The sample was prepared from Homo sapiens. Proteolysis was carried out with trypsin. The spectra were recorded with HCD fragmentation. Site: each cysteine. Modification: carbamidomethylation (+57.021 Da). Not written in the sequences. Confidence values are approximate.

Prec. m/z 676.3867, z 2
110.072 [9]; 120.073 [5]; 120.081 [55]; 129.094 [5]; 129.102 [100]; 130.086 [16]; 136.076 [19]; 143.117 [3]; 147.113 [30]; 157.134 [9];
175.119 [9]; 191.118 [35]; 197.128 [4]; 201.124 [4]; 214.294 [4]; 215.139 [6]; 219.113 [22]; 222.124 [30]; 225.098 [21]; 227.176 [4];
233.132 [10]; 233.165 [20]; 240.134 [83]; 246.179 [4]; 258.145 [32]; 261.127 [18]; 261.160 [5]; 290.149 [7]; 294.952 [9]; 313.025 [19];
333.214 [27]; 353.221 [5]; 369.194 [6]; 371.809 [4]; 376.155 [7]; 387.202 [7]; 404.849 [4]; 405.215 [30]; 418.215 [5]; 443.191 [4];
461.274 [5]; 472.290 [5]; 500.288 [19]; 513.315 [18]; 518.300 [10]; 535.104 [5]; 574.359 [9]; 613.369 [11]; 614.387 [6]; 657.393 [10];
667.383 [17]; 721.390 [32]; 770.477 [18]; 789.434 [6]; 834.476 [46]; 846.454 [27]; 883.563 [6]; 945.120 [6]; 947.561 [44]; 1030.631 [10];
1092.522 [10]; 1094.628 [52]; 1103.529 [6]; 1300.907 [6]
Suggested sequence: EKFLLM(+15.99)LQSVK (99%)
Modifications: oxidation on M6
Formula: C62H106N14O17S
Mass error: +0.5 ppm
Intensity explained: 68%
Cleavages seen: 9 of 10
From protein: N-alpha-acetyltransferase 15, NatA auxiliary subunit (NAA15, Q9BXJ9)
Location: 686-696
Stretches of unproven order: E1-K2
Fragment annotation:
mz,ion
129.102,y1-H2O
240.134,b2-H2O
120.081,Imm-F
1094.628,y9
834.476,y7
947.561,y8
721.390,y6
258.145,b2
147.113,y1
405.215,b3
333.214,y3
233.165,int FL-CO
500.288,b4-H2O
261.127,int LM(+15.99)
770.477,y7-CH4SO
667.383,parent-H2O 2+
130.086,y1-NH3
613.369,b5-H2O
657.393,y6-CH4SO
518.300,b4
1030.631,y9-CH4SO
233.132,int LM(+15.99)-CO
574.359,y5
387.202,b3-H2O
883.563,y8-CH4SO
261.160,int FL
461.274,y4
246.179,y2
227.176,int LL